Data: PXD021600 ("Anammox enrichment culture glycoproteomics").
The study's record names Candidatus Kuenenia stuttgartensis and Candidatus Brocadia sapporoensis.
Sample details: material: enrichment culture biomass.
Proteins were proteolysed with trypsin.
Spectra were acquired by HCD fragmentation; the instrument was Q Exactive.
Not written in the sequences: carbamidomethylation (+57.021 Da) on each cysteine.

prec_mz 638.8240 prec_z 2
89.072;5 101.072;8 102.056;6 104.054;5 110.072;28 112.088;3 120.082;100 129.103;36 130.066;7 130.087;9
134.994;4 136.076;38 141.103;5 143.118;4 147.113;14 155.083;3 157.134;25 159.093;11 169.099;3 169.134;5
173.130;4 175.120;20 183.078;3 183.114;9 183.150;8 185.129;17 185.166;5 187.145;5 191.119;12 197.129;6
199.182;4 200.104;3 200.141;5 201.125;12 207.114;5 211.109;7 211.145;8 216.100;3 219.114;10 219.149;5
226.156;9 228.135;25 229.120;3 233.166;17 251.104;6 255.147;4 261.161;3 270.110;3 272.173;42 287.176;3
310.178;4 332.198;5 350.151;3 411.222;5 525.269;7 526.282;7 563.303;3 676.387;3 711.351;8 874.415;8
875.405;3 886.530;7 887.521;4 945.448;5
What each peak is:
147.113: y(1)
310.178: y(2)
411.222: y(3)
525.269: y(4)
711.351: y(5)
874.415: y(6)
945.448: y(7)
185.129: b(2)
332.198: b(3)
129.103: y(1)-H2O
130.087: y(1)-NH3
157.134: a(2)
120.082: immonium F
136.076: immonium Y
159.093: immonium W
Hits:
- LAFAYWNTYK	confident
Molecular formula: C64H85N13O15; Calculated monoisotopic mass: 1275.6288 Da; Mass error: +3.6 ppm; Backbone bonds with an ion: 8 of 9; Measured neutral mass: 1275.633 Da; Order not fixed by the main ion series: L1-A2